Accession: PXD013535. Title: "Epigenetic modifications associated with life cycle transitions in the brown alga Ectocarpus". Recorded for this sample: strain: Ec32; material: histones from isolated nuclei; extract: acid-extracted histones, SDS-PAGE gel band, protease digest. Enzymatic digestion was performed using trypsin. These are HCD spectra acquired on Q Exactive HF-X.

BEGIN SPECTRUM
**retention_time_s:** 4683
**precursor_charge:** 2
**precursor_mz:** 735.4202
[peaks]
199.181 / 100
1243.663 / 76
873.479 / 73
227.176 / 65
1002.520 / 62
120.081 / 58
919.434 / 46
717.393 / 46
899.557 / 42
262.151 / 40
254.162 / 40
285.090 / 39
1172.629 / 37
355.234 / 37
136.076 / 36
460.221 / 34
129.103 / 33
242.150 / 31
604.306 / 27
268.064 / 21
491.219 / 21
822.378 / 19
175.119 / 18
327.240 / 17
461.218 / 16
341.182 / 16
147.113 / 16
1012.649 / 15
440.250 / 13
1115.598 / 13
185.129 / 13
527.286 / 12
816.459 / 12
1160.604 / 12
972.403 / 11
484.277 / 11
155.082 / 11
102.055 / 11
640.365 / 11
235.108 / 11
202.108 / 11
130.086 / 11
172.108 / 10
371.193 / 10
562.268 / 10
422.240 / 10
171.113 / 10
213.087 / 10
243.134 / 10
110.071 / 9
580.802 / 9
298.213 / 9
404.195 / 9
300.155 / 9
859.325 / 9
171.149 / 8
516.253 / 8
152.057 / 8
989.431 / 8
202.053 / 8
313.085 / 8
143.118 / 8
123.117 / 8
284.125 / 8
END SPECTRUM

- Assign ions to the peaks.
  - 199.181: a2
- 1243.663: y12
- 873.479: y8
- 227.176: b2
- 1002.520: y9
- 717.393: y6
- 262.151: y2
- 1172.629: y11
- 355.234: b4
- 242.150: internal IAG
- 604.306: y5
- 491.219: y4
- 175.119: y1
- 327.240: a4
- 1115.598: y10
- 185.129: internal IA
- 816.459: y7
- 102.055: immonium E
- 371.193: internal AGLE
- 171.113: internal GL
- 243.134: internal LE
- 298.213: b3
- 300.155: internal GLE
- 143.118: internal GL-CO

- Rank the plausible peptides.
  IIAGLEGVLLNDSR
Posterior probability: 0.99

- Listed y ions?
  y1, y2, y4, y5, y6, y7, y8, y9, y10, y11 and y12.

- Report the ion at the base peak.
  It is a2 at m/z 199.181: the first 2 residues (II), charge 1+, minus CO.

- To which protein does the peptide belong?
  ATP-dependent zinc metalloprotease FtsH (ftsH, D1J722), residues 435 to 448.